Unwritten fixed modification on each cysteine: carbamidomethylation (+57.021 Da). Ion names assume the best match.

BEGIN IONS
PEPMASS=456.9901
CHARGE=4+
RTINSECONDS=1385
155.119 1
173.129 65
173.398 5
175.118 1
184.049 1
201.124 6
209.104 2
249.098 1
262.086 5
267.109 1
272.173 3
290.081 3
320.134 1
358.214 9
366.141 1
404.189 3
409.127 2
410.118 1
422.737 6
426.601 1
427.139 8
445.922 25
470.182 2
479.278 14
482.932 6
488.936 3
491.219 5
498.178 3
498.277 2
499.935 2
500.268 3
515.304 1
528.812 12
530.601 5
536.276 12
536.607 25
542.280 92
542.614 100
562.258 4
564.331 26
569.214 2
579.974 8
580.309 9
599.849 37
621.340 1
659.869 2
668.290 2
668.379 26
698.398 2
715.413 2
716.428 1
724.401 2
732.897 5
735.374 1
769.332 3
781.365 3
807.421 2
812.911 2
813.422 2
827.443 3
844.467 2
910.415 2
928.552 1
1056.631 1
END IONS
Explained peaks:
542.614	y14^3+i
542.280	y14^3
173.129	a2
599.849	y11^2
564.331	y10^2
668.379	y12^2
445.922	y12^3
479.278	y8^2
528.812	y9^2
580.309	y15^3+i
358.214	y6^2
579.974	y15^3
427.139	internal CEH
422.737	y7^2
201.124	b2
732.897	y13^2
262.086	internal CE-CO
827.443	y7-NH3
488.936	y13^3
769.332	b7
290.081	internal CE
498.178	internal CEHA
272.173	y2
498.277	y4-NH3
209.104	internal HA
698.398	y6-NH3
844.467	y7
812.911	y14^2
409.127	internal CEH-H2O
659.869	y12-NH3^2
175.118	y1
515.304	y4
267.109	internal EH
249.098	internal EH-H2O
Candidate sequences: {"SICEHAAVIETVSRPR": "99%"}
Molecular formula: C76H129N25O25S
Mass error: +0.0 ppm
Bond coverage: 13 of 15
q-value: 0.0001
Source protein: Alanine racemase N-terminal domain-containing protein (FEAC_15670, A0A0D8FTM9)
Taxon: Ferrimicrobium acidiphilum

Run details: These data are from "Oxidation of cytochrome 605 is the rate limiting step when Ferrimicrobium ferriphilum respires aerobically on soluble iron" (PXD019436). Species of origin: Ferrimicrobium acidiphilum DSM 19497. Recorded for this sample: run type: fraction series; strain: DSM 19497; material: cells; fraction: basic reverse phase fraction 10. The peptides come from proteins digested with trypsin. The peptide ions were fragmented by HCD; the mass spectrometer was Orbitrap Fusion.